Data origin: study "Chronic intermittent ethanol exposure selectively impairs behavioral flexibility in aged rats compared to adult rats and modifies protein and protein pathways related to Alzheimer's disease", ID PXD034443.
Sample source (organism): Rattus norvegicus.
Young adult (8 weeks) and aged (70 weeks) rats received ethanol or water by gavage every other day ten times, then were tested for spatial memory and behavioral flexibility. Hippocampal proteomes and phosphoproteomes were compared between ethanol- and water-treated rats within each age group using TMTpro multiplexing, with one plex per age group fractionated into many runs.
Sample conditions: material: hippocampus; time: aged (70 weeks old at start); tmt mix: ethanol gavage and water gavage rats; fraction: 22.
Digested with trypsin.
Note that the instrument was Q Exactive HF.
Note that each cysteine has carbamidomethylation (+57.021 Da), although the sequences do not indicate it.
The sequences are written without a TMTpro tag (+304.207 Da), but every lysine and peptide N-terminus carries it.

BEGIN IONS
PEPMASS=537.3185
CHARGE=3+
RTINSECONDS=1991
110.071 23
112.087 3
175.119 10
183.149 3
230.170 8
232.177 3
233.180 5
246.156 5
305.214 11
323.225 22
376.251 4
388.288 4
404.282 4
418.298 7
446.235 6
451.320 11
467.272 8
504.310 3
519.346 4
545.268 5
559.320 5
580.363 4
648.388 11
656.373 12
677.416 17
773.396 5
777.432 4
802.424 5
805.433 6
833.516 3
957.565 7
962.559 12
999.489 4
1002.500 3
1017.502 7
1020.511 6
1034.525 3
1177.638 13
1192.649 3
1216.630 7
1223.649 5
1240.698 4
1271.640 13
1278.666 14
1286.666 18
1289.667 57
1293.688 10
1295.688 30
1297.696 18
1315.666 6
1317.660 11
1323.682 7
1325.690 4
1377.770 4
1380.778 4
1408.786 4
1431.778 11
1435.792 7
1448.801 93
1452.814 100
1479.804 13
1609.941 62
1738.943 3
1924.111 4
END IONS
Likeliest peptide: LTEERPEK [90%]
PTMs: only the fixed ones
Chemical formula: C58[13C]14H122N14[15N]4O22
Monoisotopic mass: 1608.9332 Da
Mass error: +0.3 ppm
Matched intensity: 20%
Cleavages seen: 7 of 7
Order not fixed by the main ion series: none
Identified fragments:
1609.941 prec
677.416 y3
962.559 y5
305.214 intact tag
648.388 b3
451.320 y1
467.272 b5 2+
418.298 b1
519.346 b2
777.432 b4
580.363 y2
833.516 y4
112.087 immonium R-NH3
1192.649 y7